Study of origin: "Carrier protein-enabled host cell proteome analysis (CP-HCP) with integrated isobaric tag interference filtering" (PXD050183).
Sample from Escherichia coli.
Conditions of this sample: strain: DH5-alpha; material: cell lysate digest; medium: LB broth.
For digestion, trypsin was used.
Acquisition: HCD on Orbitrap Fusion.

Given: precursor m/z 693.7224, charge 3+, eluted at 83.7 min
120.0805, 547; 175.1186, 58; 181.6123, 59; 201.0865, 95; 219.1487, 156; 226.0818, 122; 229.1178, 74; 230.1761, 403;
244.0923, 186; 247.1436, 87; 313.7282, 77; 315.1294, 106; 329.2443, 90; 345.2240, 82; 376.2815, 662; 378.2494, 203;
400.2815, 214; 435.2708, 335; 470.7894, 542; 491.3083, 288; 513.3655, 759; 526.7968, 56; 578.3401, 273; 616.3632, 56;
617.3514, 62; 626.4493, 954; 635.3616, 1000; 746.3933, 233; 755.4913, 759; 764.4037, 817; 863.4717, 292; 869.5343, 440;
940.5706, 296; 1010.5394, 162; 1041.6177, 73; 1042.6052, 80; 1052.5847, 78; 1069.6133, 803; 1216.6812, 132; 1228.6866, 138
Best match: [TMT6plex]-VALIENAEFVEGSDK[TMT6plex] [confident]
Chemical formula: C87[13C]8H153N19[15N]2O30
Error: +7.3 ppm
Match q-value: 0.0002
From protein: Methionine--tRNA ligase (metG, Q8X7E7)
Location: 583-597
Organism: Escherichia coli
Order not shown by the fragments: none
Interpreted peaks: {"635.3616": "y4", "626.4493": "b4", "764.4037": "y5", "1069.6133": "b8", "513.3655": "b3", "755.4913": "b5", "376.2815": "y1", "120.0805": "F immonium", "869.5343": "b6", "940.5706": "b7", "863.4717": "y6", "491.3083": "y2", "578.3401": "y3", "746.3933": "y5-H2O", "400.2815": "b2", "244.0923": "int(EN)", "1010.5394": "y7", "219.1487": "int(FV-CO)", "1216.6812": "b9", "226.0818": "int(EN-H2O)", "201.0865": "int(AE)", "329.2443": "b1", "247.1436": "int(FV)", "1052.5847": "b8-NH3", "229.1178": "int(VE)", "1041.6177": "a8", "617.3514": "y4-H2O"}